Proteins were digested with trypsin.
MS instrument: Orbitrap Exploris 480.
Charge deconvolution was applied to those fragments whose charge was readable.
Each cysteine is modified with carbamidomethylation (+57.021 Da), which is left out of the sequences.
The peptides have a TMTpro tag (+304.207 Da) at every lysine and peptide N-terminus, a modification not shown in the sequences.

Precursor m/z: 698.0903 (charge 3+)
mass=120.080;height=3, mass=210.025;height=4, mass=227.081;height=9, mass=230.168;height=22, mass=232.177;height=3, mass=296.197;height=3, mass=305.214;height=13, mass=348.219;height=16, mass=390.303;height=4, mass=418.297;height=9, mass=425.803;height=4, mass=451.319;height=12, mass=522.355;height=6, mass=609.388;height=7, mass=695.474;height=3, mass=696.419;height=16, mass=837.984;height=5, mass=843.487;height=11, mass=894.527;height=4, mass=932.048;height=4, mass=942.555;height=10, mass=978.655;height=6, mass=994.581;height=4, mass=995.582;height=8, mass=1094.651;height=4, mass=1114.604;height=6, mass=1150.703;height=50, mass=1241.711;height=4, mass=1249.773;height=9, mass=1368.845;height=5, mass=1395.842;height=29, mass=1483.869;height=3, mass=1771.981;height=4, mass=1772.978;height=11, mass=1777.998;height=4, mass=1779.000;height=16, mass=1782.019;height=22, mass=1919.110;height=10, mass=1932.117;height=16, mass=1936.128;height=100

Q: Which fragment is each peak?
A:
451.319 → y1
522.355 → y2
609.388 → y3
696.419 → y4
843.487 → y5
942.555 → y6
1114.604 → y8
837.984 → y10 2+
418.297 → b1
425.803 → b2 2+
978.655 → b3
1150.703 → b5
1249.773 → b6
1483.869 → b8
390.303 → a1
120.080 → immonium F
305.214 → tag ion

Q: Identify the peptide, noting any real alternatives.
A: LKQGDVFSSAK (very strong)

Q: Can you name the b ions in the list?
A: b1, b2, b3, b5, b6 and b8.

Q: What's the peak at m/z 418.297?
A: m/z 418.297 corresponds to b1, i.e. the first residue (L), charge 1+.